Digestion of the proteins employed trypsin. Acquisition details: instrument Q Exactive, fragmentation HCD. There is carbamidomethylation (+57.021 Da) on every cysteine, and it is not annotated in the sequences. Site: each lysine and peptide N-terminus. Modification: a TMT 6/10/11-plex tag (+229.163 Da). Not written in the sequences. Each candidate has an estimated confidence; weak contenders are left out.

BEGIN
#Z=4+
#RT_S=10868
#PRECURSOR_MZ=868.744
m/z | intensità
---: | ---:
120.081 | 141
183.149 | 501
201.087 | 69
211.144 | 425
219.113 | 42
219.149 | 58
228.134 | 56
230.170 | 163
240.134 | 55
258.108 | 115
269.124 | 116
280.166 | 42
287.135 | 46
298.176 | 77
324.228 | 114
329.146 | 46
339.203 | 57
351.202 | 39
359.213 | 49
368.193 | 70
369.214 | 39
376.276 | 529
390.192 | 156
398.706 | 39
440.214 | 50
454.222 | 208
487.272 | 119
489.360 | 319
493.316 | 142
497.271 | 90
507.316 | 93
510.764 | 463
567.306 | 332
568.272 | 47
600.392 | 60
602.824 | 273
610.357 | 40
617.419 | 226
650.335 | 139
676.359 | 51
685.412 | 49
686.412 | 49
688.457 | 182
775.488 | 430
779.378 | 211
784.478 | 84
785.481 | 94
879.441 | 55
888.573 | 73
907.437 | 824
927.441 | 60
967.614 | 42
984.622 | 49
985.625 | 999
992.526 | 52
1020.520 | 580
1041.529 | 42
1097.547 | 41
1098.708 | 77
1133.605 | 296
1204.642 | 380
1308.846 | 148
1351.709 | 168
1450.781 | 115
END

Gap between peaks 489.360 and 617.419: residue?
The residue mass of glutamine (Q) is 128.059, which matches the gap of 128.059.

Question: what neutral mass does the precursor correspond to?
3470.947 Da, from (m/z − 1.00728) × 4.

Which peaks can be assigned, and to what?
376.276 y1 +K; 489.360 y2 +L; 617.419 y3 +Q; 688.457 y4 +A; 775.488 y5 +S; 888.573 y6 +I; 985.625 y7 +P; 493.316 y7^2; 1098.708 y8 +I; 1308.846 y10 +PI; 359.213 b1 +E; 487.272 b2 +Q; 650.335 b3 +Y; 779.378 b4 +E; 907.437 b5 +Q; 1020.520 b6 +I; 1133.605 b7 +L; 1204.642 b8 +A; 1351.709 b9 +F; 1450.781 b10 +V; 600.392 y3-17; 967.614 y7-18; 879.441 a5; 992.526 a6; 183.149 internal PI-28; 201.087 internal AE; 211.144 internal PI; 219.113 internal AF; 228.134 internal VQ; 258.108 internal EQ; 269.124 internal QGT-18; 280.166 internal PIS-18; 287.135 internal QGT; 298.176 internal PIS; 324.228 internal PII; 329.146 internal AEGA; 339.203 internal GAPI; 369.214 internal PISA; 497.271 internal PISAQ; 610.357 internal PISAQL; 120.081 Imm-F; 230.170 whole tag

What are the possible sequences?
EQYEQILAFVQGTVAEGAPIIPISAQLK [firm, 99%]

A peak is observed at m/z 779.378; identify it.
Peak m/z 779.378 -> b4: the first 4 residues (EQYE), charge 1+.

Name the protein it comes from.
Eukaryotic translation initiation factor 2 subunit 3B (EIF2S3B, Q2VIR3), residues 202 to 229 (other genes whose proteins hold it: 1).

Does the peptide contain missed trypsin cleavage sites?
No.